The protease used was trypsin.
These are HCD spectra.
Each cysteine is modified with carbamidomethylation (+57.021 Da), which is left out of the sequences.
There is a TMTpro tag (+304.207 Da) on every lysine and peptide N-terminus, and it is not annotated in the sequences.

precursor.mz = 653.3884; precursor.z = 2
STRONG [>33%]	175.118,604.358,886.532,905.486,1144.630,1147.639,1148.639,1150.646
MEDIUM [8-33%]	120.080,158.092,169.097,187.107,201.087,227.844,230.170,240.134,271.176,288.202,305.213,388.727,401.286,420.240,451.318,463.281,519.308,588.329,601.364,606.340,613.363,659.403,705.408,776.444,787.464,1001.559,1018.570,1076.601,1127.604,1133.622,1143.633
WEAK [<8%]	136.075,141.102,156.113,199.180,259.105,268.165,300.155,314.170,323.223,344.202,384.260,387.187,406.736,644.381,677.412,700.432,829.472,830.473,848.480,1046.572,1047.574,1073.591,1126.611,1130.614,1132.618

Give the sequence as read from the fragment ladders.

Neutral precursor mass: 1304.762 Da, from m/z 653.3884 at charge 2+.

Take water plus a proton (19.018) as the start and read the y series from the C-terminus:
y1 175.118: +156.100 = R
y2 288.202: +113.084 = L/I
y3 401.286: +113.084 = L/I
y5 601.364: +200.078 = a gap that may be A + E (this step gives no order)
y6 700.432: +99.068 = V
y7 787.464: +87.032 = S
y8 886.532: +99.068 = V
The gap from the last y ion to the whole peptide (MH+) is 419.24, which corresponds to D with the terminal +304.21

b series read N-terminus first; origin at a proton (1.007):
b1 420.240: +419.233 = D with the terminal +304.21
b2 519.308: +99.068 = V
b3 606.340: +87.032 = S
b4 705.408: +99.068 = V
b5 776.444: +71.036 = A
b6 905.486: +129.042 = E
b7 1018.570: +113.084 = L/I
Interval from the last b ion to the full peptide (MH+ less H2O): 269.19 = a gap that may be L/I + R (this step gives no order)

Result: DVSVAELLR, 1304.762 Da (calculated). The masses do not tell L from I, so that choice is not read from the ladders.

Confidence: 99%
Annotation: 158.092 y1-NH3 | 169.097 internal VS-H2O | 175.118 y1 | 187.107 internal VS | 201.087 internal AE | 271.176 y2-NH3 | 288.202 y2 | 300.155 internal VAE | 305.213 intact tag | 314.170 internal AEL | 384.260 y3-NH3 | 387.187 internal SVAE | 401.286 y3 | 420.240 b1 | 519.308 b2 | 588.329 b3-H2O | 601.364 y5 | 606.340 b3 | 644.381 precursor-H2O++ | 677.412 a4 | 700.432 y6 | 705.408 b4 | 776.444 b5 | 787.464 y7 | 886.532 y8 | 905.486 b6 | 1018.570 b7